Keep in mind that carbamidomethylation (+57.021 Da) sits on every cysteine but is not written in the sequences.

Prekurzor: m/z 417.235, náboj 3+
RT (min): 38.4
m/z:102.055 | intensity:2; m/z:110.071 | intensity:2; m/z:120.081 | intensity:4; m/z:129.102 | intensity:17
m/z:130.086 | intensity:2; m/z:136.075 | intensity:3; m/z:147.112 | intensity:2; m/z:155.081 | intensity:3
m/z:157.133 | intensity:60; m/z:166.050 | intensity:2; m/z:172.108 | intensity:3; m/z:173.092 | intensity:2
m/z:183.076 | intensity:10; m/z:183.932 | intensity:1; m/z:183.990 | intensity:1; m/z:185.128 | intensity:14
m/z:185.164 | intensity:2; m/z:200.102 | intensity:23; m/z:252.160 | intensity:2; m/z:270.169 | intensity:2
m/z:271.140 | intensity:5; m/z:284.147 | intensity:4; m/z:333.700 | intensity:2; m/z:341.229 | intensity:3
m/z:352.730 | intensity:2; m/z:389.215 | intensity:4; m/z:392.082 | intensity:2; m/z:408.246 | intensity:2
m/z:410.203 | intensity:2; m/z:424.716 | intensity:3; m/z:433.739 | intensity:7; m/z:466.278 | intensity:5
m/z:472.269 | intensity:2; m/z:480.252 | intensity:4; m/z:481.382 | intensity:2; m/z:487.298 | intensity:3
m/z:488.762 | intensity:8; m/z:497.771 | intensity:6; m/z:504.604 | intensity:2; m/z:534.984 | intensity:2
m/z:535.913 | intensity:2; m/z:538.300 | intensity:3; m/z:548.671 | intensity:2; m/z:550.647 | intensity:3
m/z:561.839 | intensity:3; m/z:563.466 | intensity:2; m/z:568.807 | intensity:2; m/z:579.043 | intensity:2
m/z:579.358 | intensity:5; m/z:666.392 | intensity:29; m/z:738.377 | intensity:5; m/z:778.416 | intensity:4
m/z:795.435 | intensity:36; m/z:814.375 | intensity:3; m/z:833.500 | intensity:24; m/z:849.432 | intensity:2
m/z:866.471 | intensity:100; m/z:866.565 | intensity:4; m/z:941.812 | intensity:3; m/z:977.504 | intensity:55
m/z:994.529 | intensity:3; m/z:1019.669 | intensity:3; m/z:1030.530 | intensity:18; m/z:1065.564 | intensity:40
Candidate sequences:
1. AIAQAESLRYK, 99%
Formula: C55H92N16O17
Intensity explained: 74%
Protein match: Small ribosomal subunit protein uS3 (RPS3, P23396)
Organism: Homo sapiens
Peak identities:
m/z 102.055: imm. E
m/z 129.102: y1-H2O
m/z 130.086: y1-NH3
m/z 136.075: imm. Y
m/z 147.112: y1
m/z 157.133: a2
m/z 172.108: int. AQ-CO
m/z 185.128: b2
m/z 200.102: int. AQ
m/z 271.140: int. AQA
m/z 333.700: y5++
m/z 389.215: y6-H2O++
m/z 433.739: y7++
m/z 466.278: y3
m/z 488.762: y8-H2O++
m/z 497.771: y8++
m/z 579.358: y4
m/z 666.392: y5
m/z 795.435: y6
m/z 866.471: y7
m/z 977.504: y8-NH3
m/z 994.529: y8
m/z 1065.564: y9

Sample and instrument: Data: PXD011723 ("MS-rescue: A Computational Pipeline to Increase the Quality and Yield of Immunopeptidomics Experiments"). This sample is of Homo sapiens origin. The samples were not digested with a protease. Spectra from Orbitrap Fusion Lumos.